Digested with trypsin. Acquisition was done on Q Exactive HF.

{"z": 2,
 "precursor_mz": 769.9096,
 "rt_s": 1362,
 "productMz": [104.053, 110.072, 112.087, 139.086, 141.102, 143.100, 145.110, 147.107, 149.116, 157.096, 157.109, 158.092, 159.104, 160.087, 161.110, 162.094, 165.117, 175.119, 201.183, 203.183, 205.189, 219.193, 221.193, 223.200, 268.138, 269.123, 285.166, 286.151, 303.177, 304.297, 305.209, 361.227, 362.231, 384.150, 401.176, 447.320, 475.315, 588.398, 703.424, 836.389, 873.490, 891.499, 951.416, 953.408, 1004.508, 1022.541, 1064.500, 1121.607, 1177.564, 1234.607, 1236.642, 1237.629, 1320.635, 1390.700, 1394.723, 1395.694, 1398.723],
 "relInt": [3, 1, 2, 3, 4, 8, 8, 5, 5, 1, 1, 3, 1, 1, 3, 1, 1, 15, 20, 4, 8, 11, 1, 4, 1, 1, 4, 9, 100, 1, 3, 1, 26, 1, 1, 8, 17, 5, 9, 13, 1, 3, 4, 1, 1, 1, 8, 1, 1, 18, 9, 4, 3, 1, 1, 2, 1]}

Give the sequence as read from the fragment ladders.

For the precursor at m/z 769.9096 in charge state 2+, the neutral mass is 1537.805 Da.

Here is the y series, read from the C-terminus and starting from water plus a proton (19.018):
y1 175.119: +156.101 = R
y2 303.177: +128.058 = Q
y? 836.389: +533.212 = a gap (residues unknown)
y? 951.416: +115.027 = D
y? 1064.500: +113.084 = L/I
y? 1177.564: +113.064 = L/I
Mass difference, last y ion to MH+: 361.25 = G with the terminal +304.21

We read the b series from the N-terminus, starting from a proton (1.007):
b1 362.231: +361.224 = G with the terminal +304.21
b2 475.315: +113.084 = L/I
b3 588.398: +113.083 = L/I
b4 703.424: +115.026 = D
b6 891.499: +188.075 = a gap that may be G + M, or S + T (this step gives no order)
b7 1022.541: +131.042 = M
b8 1121.607: +99.066 = V
b9 1236.642: +115.035 = D
Step from the final b ion to the whole peptide (MH+ - H2O): 284.16 = a gap that may be Q + R (this step gives no order)

From these steps alone: [iTRAQ8plex]-GLLD<188.075>MVDQR. I and L are not distinguished.

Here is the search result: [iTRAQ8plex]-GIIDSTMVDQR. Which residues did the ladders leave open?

ST weighs 188.080, for the gap of 188.075.
Calculated mass 1537.808 Da; observed 1537.805 Da.

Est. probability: 99%
Interpreted peaks: 104.05: immonium M, 112.09: immonium R-NH3, 157.11: y(1)-H2O, 158.09: y(1)-NH3, 175.12: y(1), 285.17: y(2)-H2O, 286.15: y(2)-NH3, 303.18: y(2), 305.21: intact tag, 362.23: b(1), 401.18: y(3)-NH3, 447.32: a(2), 475.32: b(2), 588.40: b(3), 703.42: b(4), 836.39: y(7), 873.49: b(6)-H2O, 891.50: b(6), 951.42: y(8), 1022.54: b(7), 1064.50: y(9), 1121.61: b(8), 1177.56: y(10), 1236.64: b(9)